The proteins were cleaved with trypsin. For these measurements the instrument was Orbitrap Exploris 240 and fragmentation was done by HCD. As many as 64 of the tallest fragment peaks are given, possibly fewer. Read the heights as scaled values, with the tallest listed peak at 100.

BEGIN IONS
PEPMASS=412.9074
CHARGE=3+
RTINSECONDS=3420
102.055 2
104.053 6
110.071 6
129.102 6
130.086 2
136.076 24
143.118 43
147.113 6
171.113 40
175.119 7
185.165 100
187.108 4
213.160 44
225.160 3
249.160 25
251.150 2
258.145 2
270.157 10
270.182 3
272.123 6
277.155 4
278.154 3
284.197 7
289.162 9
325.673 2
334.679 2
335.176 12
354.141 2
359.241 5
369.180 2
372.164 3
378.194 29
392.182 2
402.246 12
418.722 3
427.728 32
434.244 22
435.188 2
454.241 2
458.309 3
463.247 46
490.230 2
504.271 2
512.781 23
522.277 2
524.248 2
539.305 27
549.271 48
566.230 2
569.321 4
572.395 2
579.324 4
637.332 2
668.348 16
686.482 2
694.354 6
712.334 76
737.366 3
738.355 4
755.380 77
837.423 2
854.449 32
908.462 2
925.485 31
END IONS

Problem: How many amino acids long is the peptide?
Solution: 11 residues in total.

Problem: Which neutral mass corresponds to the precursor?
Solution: Neutral mass: 1235.700 Da; formula: (m/z − 1.00728) × 3.

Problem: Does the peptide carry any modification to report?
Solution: No, nothing to report.

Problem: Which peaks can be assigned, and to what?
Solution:
imm(E): 102.055
imm(H): 110.071
VA-CO internal: 143.118
VA internal: 171.113
y1: 175.119
a2: 185.165
VS internal: 187.108
b2: 213.160
HI internal: 251.150
AVS internal: 258.145
y4++: 270.157
VAV internal: 270.182
LVA internal: 284.197
y2: 289.162
y5-H2O++: 325.673
y5++: 334.679
SEH internal: 354.141
y6++: 378.194
y3: 402.246
y7-H2O++: 418.722
y7++: 427.728
y8-H2O++: 454.241
y8++: 463.247
y9-NH3++: 504.271
y9++: 512.781
y4-NH3: 522.277
y4: 539.305
y10++: 569.321
y5: 668.348
y6-H2O: 737.366
y6-NH3: 738.355
y6: 755.380
y7-NH3: 837.423
y7: 854.449
y8-NH3: 908.462
y8: 925.485

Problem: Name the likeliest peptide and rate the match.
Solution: VLVAVSEHINR
How sure: 99%

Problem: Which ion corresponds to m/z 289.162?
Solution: What appears at m/z 289.162 is y2, namely the last 2 residues (NR), charge 1+.

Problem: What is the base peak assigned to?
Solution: You are looking at a2 at m/z 185.165, which corresponds to the first 2 residues (VL), charge 1+, minus CO.

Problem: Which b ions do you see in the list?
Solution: b2.